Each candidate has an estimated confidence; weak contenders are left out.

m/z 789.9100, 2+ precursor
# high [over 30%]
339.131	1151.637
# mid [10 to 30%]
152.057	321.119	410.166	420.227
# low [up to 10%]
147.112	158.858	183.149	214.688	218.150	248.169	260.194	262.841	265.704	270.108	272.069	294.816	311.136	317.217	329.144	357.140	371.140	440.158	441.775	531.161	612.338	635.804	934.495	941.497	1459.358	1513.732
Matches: {"[Gln->pyro-Glu]-QGTSAPLTSDHAIVAK": "90%"}
Mods: cyclisation to pyroglutamate on the N-terminus | Chemical formula: C68H111N19O24 | Theoretical neutral mass: 1577.8049 Da | Matched intensity: 59% | Protein's organism: Caenorhabditis elegans | Stretches of unproven order: Q1-T3, P6-L7, T8-I13
Peak labels: 147.112 y1, 218.150 y2, 270.108 b3, 317.217 y3, 329.144 a4, 339.131 b4-H2O, 357.140 b4, 410.166 b5-H2O, 941.497 y9, 1151.637 y11

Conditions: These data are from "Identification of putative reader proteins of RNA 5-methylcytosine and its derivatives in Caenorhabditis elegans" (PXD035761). The sample originates from Caenorhabditis elegans. Sample details: material: whole worm lysate, RNA bait pulldown; time: gravid adult; medium: NGM plates with E. coli HB101. Protein digestion was performed with trypsin. These spectra were measured on Q Exactive. Fragment m/z values are singly charged equivalents where a charge could be assigned, and as recorded otherwise.